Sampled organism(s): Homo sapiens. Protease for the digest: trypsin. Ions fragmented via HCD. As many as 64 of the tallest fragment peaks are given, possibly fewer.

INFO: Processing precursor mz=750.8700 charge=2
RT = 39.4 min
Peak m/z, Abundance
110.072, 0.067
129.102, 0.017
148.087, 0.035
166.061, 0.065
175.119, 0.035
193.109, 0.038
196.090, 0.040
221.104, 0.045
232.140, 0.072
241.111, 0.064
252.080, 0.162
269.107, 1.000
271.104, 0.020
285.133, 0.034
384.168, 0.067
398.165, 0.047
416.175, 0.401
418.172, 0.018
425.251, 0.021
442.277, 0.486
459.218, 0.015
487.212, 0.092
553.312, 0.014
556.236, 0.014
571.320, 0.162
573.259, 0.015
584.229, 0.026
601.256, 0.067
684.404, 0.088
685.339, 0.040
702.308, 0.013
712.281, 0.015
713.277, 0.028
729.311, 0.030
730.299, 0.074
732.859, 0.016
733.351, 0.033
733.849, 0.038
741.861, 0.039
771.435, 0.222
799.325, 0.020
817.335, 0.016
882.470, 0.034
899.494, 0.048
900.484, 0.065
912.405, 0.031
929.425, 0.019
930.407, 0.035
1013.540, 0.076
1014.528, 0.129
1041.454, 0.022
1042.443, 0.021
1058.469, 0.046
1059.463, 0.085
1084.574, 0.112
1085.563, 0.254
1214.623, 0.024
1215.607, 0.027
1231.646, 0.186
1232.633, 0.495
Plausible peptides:
1. MHFANQ[Deamidated]SIEPLGR (0.95)
Modifications: deamidation on Q6
Formula: C65H101N19O20S
Calculated mass: 1499.7191 Da
Mass error: +4.2 ppm
Share of listed intensity explained: 78%
From protein: Cilia- and flagella-associated protein 36 (CFAP36, Q96G28)
Protein's organism: Homo sapiens
Order not fixed by the main ion series: M1-H2, P10-L11
Matched peaks: 175.119 is y1 +R, 232.140 is y2 +G, 442.277 is y4 +PL, 571.320 is y5 +E, 684.404 is y6 +I, 771.435 is y7 +S, 900.484 is y8 +Q[Deamidated], 1014.528 is y9 +N, 1085.563 is y10 +A, 1232.633 is y11 +F, 269.107 is b2 +MH, 416.175 is b3 +F, 487.212 is b4 +A, 601.256 is b5 +N, 730.299 is b6 +Q[Deamidated], 817.335 is b7 +S, 930.407 is b8 +I, 1059.463 is b9 +E, 425.251 is y4-NH3, 553.312 is y5-H2O, 882.470 is y8-H2O, 1214.623 is y11-H2O, 1215.607 is y11-NH3, 398.165 is b3-H2O, 584.229 is b5-NH3, 712.281 is b6-H2O, 713.277 is b6-NH3, 799.325 is b7-H2O, 912.405 is b8-H2O, 1041.454 is b9-H2O, 241.111 is a2, 459.218 is a4, 573.259 is a5, 702.308 is a6, 741.861 is precursor-H2O++, 285.133 is int. HF, 110.072 is Imm-H